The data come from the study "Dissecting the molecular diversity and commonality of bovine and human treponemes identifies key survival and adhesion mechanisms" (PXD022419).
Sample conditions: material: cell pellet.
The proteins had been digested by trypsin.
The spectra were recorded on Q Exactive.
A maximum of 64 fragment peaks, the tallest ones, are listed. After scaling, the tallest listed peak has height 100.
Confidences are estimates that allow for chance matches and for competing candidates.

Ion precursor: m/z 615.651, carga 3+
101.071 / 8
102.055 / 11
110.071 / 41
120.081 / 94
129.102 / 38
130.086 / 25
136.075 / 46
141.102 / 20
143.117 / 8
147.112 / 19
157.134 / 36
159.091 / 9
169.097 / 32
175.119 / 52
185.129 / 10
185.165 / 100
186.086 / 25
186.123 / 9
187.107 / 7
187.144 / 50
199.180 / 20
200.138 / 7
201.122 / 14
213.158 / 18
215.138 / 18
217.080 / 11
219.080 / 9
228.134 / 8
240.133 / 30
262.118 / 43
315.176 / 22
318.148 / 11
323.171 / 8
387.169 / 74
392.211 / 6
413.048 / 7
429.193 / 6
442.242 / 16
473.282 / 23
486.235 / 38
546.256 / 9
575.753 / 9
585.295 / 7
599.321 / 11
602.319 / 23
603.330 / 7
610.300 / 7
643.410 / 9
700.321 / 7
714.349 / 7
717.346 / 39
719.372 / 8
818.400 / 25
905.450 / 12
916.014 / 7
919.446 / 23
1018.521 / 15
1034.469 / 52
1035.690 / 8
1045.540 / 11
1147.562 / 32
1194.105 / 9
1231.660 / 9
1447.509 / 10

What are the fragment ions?
175.119: y(1); 473.282: y(4); 602.319: y(5); 717.346: y(6); 818.400: y(7); 919.446: y(8); 1034.469: y(9); 1147.562: y(10); 213.158: b(2); 599.321: b(6); 585.295: y(5)-NH3; 700.321: y(6)-NH3; 185.165: a(2); 240.133: PAA internal; 318.148: AM(ox)V internal; 387.169: PAAM(ox) internal; 486.235: PAAM(ox)V internal; 102.055: immonium E

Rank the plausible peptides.
IVPAAM(ox)VIDTTDENALR
Match probability: 0.99

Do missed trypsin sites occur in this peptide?
No missed cleavages.

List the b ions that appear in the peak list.
b2 and b6.

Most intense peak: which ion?
The peak at m/z 185.165 comes from a(2), that is, the first 2 residues (IV), charge 1+, minus CO.

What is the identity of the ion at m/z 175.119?
m/z: 175.119 | Ion: y(1) | Description: the last residue (R), charge 1+